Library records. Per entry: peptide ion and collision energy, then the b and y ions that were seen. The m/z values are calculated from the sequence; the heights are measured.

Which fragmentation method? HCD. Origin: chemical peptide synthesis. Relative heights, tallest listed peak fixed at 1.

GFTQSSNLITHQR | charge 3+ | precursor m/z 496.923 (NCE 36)
  175.119,0.14 "y1"
  205.097,0.15 "b2"
  220.622,0.05 "y3++"
  271.146,0.07 "y4++"
  303.178,0.16 "y2"
  306.145,0.04 "b3"
  327.688,0.03 "y5++"
  440.236,0.25 "y3"
  441.251,0.07 "y7++"
  484.767,0.04 "y8++"
  528.283,0.08 "y9++"
  541.284,1.00 "y4"
  592.313,0.02 "y10++"
  642.836,0.01 "y11++"
  654.368,0.48 "y5"
  767.452,0.14 "y6"
  881.495,0.09 "y7"
  968.527,0.11 "y8"
  1055.559,0.21 "y9"

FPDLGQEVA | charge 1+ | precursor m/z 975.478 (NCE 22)
  245.128,0.01 "b2"
  360.155,0.03 "b3"
  446.225,0.03 "y4"
  473.239,0.13 "b4"
  503.246,0.03 "y5"
  530.261,0.04 "b5"
  616.330,0.08 "y6"
  658.320,0.25 "b6"
  731.357,0.02 "y7"
  787.362,0.60 "b7"
  828.410,0.09 "y8"
  886.430,1.00 "b8"

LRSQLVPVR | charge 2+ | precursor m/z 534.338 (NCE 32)
  175.119,1.00 "y1"
  270.192,0.17 "b2"
  274.187,0.01 "y2"
  299.687,0.03 "b5++"
  349.221,0.06 "b6++"
  357.224,0.06 "b3"
  371.240,0.42 "y3"
  397.748,0.05 "b7++"
  470.309,0.19 "y4"
  477.796,0.10 "y8++"
  485.283,0.07 "b4"
  583.393,0.19 "y5"
  598.367,0.19 "b5"
  697.436,0.71 "b6"
  711.451,0.11 "y6"
  794.488,0.03 "b7"
  798.483,0.67 "y7"
  893.557,0.37 "b8"

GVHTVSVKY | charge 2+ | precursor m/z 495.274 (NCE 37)
  157.097,0.07 "b2"
  182.081,0.77 "y1"
  294.156,1.00 "b3"
  310.176,0.81 "y2"
  395.204,0.78 "b4"
  409.245,0.05 "y3"
  417.229,0.17 "y7++"
  494.272,0.23 "b5"
  496.277,0.23 "y4"
  581.304,0.61 "b6"
  595.345,0.08 "y5"
  680.373,0.12 "b7"
  696.393,0.21 "y6"
  833.452,0.08 "y7"

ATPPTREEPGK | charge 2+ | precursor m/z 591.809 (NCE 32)
  147.113,0.02 "y1"
  173.092,0.05 "b2"
  204.134,0.01 "y2"
  301.187,0.10 "y3"
  441.719,0.04 "b8++"
  457.241,0.05 "y8++"
  505.767,1.00 "y9++"
  556.291,0.03 "y10++"
  816.421,0.01 "y7"
  882.432,0.06 "b8"
  913.474,0.12 "y8"
  1010.527,0.17 "y9"

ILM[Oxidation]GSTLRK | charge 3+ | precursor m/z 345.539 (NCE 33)
  147.113,0.05 "y1"
  227.175,0.04 "b2"
  259.176,0.02 "y4++"
  302.692,0.05 "y5++"
  303.214,0.07 "y2"
  331.203,0.08 "y6++"
  404.721,0.15 "y7++"
  416.298,0.16 "y3"
  461.263,0.03 "y8++"
  517.346,0.23 "y4"
  604.378,0.20 "y5"
  661.399,1.00 "y6"
  808.435,0.10 "y7"

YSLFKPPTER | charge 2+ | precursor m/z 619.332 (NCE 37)
  175.119,0.11 "y1"
  251.103,0.14 "b2"
  300.161,0.08 "y5++"
  364.187,0.03 "b3"
  502.262,0.09 "y4"
  537.801,0.02 "y9++"
  599.315,1.00 "y5"
  727.410,0.20 "y6"
  874.478,0.20 "y7"
  987.562,0.05 "y8"
  1074.594,0.02 "y9"

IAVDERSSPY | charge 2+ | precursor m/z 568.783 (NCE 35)
  182.081,0.15 "y1"
  185.128,1.00 "b2"
  279.134,0.77 "y2"
  284.197,0.03 "b3"
  366.166,0.04 "y3"
  399.224,0.02 "b4"
  476.722,0.01 "y8++"
  609.299,0.11 "y5"
  684.367,0.03 "b6"
  738.342,0.72 "y6"
  771.400,0.03 "b7"
  853.369,0.67 "y7"
  858.432,0.22 "b8"
  952.437,0.81 "y8"
  1023.474,0.62 "y9"

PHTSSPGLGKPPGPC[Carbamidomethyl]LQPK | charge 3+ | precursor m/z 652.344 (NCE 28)
  147.113,0.03 "y1"
  235.119,0.43 "b2"
  244.166,0.17 "y2"
  336.167,0.03 "b3"
  448.737,0.06 "y8++"
  481.756,0.07 "b10++"
  497.263,1.00 "y9++"
  510.231,0.07 "b5"
  530.283,0.06 "b11++"
  561.310,0.01 "y10++"
  664.305,0.03 "b7"
  723.400,0.17 "y14++"
  742.392,0.03 "y6"
  766.916,0.04 "y15++"
  777.389,0.11 "b8"
  799.413,0.04 "y7"
  810.432,0.10 "y16++"
  834.410,0.13 "b9"
  856.433,0.09 "b17++"
  860.956,0.39 "y17++"
  896.466,0.16 "y8"
  929.486,0.03 "y18++"
  962.505,0.20 "b10"
  993.519,0.51 "y9"

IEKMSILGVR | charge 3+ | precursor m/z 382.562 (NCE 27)
  175.119,0.18 "y1"
  222.650,0.08 "y4++"
  243.134,0.07 "b2"
  274.187,0.03 "y2"
  331.209,1.00 "y3"
  371.229,0.02 "b3"
  444.293,0.80 "y4"
  452.276,0.10 "y8++"
  502.269,0.04 "b4"
  516.797,0.97 "y9++"
  557.377,0.05 "y5"
  589.301,0.14 "b5"
  644.409,0.20 "y6"
  702.385,0.14 "b6"
  775.449,0.23 "y7"